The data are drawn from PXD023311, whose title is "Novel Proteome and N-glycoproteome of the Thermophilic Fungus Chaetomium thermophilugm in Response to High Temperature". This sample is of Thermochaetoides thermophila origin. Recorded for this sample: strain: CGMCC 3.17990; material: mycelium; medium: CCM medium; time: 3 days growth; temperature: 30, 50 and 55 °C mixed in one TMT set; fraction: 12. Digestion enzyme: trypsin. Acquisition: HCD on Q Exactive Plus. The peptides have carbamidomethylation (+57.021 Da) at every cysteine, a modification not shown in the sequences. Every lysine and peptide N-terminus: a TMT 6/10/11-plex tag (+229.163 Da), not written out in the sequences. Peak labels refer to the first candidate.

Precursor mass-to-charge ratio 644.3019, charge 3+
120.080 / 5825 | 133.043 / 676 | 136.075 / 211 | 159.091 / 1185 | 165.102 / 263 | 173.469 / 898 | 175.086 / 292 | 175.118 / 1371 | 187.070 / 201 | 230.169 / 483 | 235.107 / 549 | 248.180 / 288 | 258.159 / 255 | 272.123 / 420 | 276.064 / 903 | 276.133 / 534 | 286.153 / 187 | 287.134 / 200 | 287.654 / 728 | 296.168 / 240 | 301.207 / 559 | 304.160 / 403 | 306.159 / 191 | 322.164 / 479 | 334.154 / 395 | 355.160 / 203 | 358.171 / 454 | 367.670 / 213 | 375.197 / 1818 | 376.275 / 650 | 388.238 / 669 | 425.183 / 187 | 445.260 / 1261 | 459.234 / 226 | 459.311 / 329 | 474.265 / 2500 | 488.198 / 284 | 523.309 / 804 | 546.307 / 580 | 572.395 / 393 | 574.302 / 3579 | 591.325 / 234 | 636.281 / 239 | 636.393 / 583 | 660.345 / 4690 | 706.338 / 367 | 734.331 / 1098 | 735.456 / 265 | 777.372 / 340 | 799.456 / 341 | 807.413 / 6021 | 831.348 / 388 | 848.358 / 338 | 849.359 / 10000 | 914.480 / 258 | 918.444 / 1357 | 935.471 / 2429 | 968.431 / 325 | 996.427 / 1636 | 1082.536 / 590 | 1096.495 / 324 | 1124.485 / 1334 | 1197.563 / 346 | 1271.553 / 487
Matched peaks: F immonium = 120.080, C(cam) immonium = 133.043, W immonium = 159.091, y1 = 175.118, internal GE = 187.070, intact tag = 230.169, internal CD = 276.064, internal FQ = 276.133, y2-H2O = 286.153, y2-NH3 = 287.134, b1 = 301.207, y2 = 304.160, internal FW-CO = 306.159, y5-NH3^2 = 322.164, internal FW = 334.154, y3-NH3 = 358.171, y3 = 375.197, b2 = 388.238, b3 = 445.260, y7-H2O^2 = 459.234, y4 = 474.265, a4 = 546.307, b4 = 574.302, y5 = 660.345, a5 = 706.338, b5 = 734.331, y6 = 807.413, b6-H2O = 831.348, b6 = 849.359, y7-NH3 = 918.444, y7 = 935.471, a7 = 968.431, b7 = 996.427, y8 = 1082.536, a8 = 1096.495, b8 = 1124.485, y9 = 1197.563, b9 = 1271.553
ID: ASGECDFQFWVAER
Confidence: 99%
Molecular formula: C83[13C]4H124N21[15N]O26S
Precursor error: -2.3 ppm
Matched intensity: 85%
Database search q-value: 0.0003
Organism: Chaetomium thermophilum
Residues whose order the peaks leave open: none